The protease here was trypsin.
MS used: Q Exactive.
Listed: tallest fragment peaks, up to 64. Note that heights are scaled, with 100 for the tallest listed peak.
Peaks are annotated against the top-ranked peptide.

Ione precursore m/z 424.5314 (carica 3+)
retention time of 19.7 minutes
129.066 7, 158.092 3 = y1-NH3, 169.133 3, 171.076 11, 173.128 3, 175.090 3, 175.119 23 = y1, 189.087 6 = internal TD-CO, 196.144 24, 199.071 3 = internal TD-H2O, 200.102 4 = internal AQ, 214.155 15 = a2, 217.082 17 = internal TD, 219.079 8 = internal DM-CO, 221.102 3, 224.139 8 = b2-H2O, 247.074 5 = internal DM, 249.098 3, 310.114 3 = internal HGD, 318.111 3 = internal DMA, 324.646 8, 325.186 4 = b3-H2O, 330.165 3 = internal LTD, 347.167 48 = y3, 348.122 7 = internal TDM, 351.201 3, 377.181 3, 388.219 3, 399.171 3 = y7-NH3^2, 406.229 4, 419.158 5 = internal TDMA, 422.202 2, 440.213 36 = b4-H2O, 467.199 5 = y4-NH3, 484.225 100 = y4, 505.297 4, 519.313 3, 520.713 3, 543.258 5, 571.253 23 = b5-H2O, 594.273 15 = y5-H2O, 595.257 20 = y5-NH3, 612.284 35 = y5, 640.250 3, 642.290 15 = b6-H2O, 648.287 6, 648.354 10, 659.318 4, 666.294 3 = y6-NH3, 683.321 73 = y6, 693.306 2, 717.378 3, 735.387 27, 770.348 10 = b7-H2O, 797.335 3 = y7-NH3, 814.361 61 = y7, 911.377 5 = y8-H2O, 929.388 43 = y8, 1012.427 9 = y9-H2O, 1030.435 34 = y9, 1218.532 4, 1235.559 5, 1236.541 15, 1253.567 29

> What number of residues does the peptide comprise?
11 residues in total.

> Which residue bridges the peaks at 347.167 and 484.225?
Between the peaks lies a gap of 137.058, matching histidine (H), for which the residue mass is 137.059.

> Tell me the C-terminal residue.
Arginine (R).

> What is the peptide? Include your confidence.
QLTDMAQHGDR
ID confidence: very strong, 99%
Also possible: -

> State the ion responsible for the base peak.
m/z: 484.225 | Ion: y4 | Description: the last 4 residues (HGDR), charge 1+

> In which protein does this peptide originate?
Type II pantothenate kinase (coaW, Q99SC8), residues 139 to 149.